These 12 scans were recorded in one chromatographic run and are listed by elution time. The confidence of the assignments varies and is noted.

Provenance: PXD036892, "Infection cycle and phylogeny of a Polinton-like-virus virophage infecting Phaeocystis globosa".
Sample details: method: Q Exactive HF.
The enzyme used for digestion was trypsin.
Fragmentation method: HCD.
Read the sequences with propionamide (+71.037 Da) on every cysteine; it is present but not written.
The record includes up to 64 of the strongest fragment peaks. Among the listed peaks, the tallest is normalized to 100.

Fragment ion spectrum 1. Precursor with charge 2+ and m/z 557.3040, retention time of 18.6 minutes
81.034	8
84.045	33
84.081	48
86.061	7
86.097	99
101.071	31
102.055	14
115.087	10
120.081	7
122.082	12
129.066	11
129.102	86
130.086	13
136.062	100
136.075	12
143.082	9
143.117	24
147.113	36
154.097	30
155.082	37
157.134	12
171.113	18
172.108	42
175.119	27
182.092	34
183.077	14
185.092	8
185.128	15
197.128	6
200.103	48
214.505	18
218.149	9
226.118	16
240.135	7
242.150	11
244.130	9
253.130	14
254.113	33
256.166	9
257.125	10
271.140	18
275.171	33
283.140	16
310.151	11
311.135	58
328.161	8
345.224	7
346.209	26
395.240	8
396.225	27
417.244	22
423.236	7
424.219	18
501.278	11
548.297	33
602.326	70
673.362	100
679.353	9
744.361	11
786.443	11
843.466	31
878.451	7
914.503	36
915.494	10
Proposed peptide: AAQVAQQAAQK [confident, 98%]
Precursor mass error: -0.3 ppm
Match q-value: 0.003
Source protein: Uncharacterized protein (PANT1444_LOCUS18327, A0A7S0HYT6)
Fragment matches:
673.362,y6
129.102,y1-H2O
84.081,imm K-NH3
147.113,y1
84.045,imm Q-NH3
254.113,b3-NH3
275.171,y2
548.297,prec-H2O(2+)
101.071,imm Q
843.466,y8
346.209,y3
417.244,y4
271.140,b3
424.219,b5-NH3
253.130,b3-H2O
130.086,y1-NH3
115.087,a2
679.353,b7-H2O
143.082,b2
328.161,internal AQQ
423.236,b5-H2O

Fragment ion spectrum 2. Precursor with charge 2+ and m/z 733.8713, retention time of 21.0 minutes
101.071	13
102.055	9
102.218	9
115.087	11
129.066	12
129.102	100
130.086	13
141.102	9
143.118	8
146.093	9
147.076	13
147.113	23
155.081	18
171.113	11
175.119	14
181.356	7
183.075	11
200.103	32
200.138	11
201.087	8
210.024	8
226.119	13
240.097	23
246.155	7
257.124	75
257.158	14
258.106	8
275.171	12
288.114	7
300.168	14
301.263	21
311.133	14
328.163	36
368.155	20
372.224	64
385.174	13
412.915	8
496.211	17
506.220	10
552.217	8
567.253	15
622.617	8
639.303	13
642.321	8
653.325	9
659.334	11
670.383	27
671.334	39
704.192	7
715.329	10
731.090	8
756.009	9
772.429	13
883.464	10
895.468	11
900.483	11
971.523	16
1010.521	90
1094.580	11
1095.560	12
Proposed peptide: unknown

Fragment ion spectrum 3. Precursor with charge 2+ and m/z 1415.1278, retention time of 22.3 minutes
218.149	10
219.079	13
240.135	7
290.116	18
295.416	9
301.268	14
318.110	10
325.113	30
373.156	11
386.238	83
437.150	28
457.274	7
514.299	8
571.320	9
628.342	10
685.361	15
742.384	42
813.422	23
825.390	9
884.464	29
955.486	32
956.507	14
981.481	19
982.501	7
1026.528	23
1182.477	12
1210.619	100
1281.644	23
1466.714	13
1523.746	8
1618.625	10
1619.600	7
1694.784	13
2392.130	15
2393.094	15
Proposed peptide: no peptide assigned

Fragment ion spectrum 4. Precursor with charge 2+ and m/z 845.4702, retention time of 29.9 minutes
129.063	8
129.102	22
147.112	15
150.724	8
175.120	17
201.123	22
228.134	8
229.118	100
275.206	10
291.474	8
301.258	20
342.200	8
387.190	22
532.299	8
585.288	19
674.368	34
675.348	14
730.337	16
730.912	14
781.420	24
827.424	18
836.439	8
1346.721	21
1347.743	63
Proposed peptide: not identified

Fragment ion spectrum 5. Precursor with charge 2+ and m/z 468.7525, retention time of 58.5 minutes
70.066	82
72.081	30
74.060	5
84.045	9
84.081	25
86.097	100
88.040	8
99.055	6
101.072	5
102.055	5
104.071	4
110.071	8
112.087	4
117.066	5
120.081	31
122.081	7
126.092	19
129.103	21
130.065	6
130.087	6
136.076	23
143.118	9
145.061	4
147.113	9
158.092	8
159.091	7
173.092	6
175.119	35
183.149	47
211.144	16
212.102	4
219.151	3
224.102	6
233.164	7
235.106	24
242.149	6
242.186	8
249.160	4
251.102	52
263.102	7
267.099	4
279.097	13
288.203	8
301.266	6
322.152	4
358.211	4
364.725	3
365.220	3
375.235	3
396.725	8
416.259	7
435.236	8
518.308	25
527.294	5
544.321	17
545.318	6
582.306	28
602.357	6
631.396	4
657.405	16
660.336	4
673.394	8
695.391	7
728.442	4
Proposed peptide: GSPIFLM[Oxidation]R [fairly confident, 90%]
Precursor mass error: +0.6 ppm
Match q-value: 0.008
Source protein: biotin carboxylase (PANT1444_LOCUS14223, A0A7S0HS30)
Fragment matches:
86.097,imm L/I
70.066,imm P
175.119,y1
120.081,imm F
582.306,y4
518.308,y4-CH4SO
435.236,y3
158.092,y1-NH3
396.725,y6(2+)
695.391,y5
224.102,b3-H2O
117.066,a2
322.152,y2
358.211,internal PIF
145.061,b2
631.396,y5-CH4SO
728.442,y6-CH4SO
112.087,imm R-NH3
364.725,y6-CH4SO(2+)

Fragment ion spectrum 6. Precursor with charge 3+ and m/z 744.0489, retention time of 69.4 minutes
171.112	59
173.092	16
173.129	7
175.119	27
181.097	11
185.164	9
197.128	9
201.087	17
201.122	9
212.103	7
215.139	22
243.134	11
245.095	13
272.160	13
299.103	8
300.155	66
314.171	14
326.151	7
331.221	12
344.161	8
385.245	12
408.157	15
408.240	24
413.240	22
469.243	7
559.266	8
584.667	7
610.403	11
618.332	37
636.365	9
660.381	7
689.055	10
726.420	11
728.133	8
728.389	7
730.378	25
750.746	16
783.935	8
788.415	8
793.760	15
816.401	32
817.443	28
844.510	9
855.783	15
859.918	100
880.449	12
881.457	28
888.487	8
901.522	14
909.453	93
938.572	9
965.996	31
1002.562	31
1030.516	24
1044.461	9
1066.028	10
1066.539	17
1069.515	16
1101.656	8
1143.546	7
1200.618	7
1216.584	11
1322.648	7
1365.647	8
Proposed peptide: VAEIVSGDTVVVAEQDGTERR [confident, 99%]
Precursor mass error: +0.5 ppm
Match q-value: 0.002
Fragment matches:
859.918,y16(2+)
909.453,y17(2+)
300.155,b3
171.112,b2
618.332,y5
816.401,y15(2+)
965.996,y18(2+)
175.119,y1
730.378,y13(2+)
1030.516,y19(2+)
215.139,internal EI-CO
413.240,b4
201.087,internal AE
1066.539,y20(2+) M+1
173.092,internal AE-CO
314.171,internal AEI
272.160,a3
385.245,a4
331.221,y2
243.134,internal EI
1066.028,y20(2+)
201.122,internal TV
1044.461,y9-NH3
1143.546,y10-NH3
173.129,internal TV-CO

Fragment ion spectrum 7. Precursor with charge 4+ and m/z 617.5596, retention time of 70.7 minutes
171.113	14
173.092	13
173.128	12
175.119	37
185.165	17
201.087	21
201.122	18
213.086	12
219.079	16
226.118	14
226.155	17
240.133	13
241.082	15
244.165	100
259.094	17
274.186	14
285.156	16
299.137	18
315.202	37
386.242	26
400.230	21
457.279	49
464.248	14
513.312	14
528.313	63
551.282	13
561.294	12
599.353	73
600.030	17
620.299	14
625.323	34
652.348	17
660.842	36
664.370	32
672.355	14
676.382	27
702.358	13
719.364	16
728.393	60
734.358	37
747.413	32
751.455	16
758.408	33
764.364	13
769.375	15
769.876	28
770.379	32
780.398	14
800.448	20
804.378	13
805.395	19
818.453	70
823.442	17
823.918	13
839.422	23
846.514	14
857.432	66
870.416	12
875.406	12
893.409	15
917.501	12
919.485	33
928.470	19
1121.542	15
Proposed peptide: unassigned

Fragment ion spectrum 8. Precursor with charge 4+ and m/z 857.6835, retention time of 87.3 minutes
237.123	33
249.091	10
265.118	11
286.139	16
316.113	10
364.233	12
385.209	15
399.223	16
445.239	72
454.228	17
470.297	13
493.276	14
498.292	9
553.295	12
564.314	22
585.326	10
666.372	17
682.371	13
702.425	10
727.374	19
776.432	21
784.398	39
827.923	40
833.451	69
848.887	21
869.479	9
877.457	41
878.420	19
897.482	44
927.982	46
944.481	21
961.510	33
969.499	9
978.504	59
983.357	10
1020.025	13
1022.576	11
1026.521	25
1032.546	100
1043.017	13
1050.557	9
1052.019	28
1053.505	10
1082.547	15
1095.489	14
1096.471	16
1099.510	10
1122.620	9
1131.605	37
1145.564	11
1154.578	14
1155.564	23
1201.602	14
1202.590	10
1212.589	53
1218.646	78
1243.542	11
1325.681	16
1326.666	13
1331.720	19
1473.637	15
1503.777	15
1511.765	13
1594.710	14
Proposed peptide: no peptide assigned
Seems to contain ions of: LVDGLSVAQGPNYALAK [z=2] - b4 385.209, b5 498.292, b6 585.326, y7 776.432, y8 833.451, y9 961.510, y10 1032.546, y12 1218.646, y15 1503.777

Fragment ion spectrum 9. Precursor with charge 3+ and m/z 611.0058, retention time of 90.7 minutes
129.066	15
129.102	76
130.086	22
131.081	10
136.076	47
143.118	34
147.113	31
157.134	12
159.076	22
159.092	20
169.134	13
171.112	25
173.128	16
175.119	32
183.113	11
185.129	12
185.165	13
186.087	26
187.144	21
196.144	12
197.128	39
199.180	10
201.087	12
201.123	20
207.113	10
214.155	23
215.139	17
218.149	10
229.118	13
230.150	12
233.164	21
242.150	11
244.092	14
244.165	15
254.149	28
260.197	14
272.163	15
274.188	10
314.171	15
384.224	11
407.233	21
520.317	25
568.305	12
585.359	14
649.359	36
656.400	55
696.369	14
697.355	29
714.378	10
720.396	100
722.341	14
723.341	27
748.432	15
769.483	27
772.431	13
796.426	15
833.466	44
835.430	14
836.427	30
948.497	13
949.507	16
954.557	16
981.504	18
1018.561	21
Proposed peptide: QLTKNEVGQIAELM[Oxidation]LK [confident, 99%]
Precursor mass error: +1.9 ppm
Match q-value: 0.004
Source protein: Clp protease ATP binding subunit (clpC, A0A891ZQP2)
Fragment matches:
720.396,y6
129.102,y1-H2O
656.400,y6-CH4SO
649.359,y5
147.113,y1
697.355,b6-NH3
769.483,y7-CH4SO
520.317,y4
214.155,a2
130.086,y1-NH3
407.233,y3
1018.561,y9
981.504,b9-NH3
954.557,y9-CH4SO
314.171,internal IAE
796.426,b7-NH3
260.197,y2
696.369,b6-H2O
585.359,y5-CH4SO
568.305,b5-NH3
242.150,b2
714.378,b6

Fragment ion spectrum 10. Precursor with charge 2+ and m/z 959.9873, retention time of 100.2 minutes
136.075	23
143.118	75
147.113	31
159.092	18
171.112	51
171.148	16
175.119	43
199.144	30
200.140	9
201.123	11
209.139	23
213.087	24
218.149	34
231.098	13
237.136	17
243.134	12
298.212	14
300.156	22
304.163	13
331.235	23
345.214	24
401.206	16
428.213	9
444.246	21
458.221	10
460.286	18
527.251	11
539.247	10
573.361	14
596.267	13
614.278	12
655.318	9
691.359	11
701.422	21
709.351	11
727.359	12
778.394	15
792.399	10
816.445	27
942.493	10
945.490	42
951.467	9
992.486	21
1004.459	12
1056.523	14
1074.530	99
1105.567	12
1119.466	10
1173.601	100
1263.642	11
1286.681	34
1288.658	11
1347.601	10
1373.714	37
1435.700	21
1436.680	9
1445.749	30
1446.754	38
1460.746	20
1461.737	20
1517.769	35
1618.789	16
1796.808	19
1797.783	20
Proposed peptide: GLETGSSLVEEDQLELAK via the M+1 peak [fairly confident, 90%]
Fragment matches:
1173.601,y10
1074.530,y9
143.118,a2
171.112,b2
945.490,y8
1373.714,y12
1517.769,y14
218.149,y2
1286.681,y11
147.113,y1
816.445,y7
213.087,internal ET-H2O
331.235,y3
300.156,b3
701.422,y6
1461.737,y13 M+1
1460.746,y13
401.206,b4
1056.523,y9-H2O
573.361,y5
231.098,internal ET
243.134,internal LE
614.278,b7-H2O
727.359,b8-H2O
201.123,y2-NH3
527.251,b6-H2O
458.221,b5
200.140,y2-H2O

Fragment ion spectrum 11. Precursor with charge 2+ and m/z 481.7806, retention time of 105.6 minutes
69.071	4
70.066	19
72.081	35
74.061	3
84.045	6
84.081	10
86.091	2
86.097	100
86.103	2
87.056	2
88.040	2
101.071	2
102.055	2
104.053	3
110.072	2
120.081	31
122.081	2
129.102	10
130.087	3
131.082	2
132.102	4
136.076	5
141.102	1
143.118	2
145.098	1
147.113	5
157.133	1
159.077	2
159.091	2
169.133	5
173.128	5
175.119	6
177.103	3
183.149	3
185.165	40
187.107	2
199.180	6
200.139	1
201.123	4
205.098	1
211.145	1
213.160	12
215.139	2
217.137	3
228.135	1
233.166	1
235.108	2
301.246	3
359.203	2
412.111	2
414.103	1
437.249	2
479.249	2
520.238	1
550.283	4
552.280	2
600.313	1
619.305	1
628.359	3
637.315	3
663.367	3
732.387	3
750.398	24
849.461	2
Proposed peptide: LVSHLHTR [tentative, 60%]
Fragment matches:
86.097,imm L/I
185.165,a2
72.081,imm V
750.398,y6
213.160,b2
175.119,y1
732.387,y6-H2O
663.367,y5
74.061,imm T
437.249,b4
849.461,y7
187.107,internal VS
110.072,imm H

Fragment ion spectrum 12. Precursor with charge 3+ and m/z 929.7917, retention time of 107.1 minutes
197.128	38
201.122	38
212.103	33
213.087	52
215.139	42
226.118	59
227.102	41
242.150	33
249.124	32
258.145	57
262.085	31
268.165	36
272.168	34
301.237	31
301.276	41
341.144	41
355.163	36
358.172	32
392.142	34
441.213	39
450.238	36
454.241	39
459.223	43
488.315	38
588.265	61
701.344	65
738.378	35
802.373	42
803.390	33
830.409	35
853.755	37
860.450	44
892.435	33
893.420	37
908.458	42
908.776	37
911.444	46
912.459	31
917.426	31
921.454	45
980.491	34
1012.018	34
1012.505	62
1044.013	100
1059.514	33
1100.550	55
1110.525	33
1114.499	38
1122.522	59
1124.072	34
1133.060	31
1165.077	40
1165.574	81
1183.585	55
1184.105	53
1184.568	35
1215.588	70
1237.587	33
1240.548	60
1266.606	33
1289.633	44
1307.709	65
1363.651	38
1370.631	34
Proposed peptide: unassigned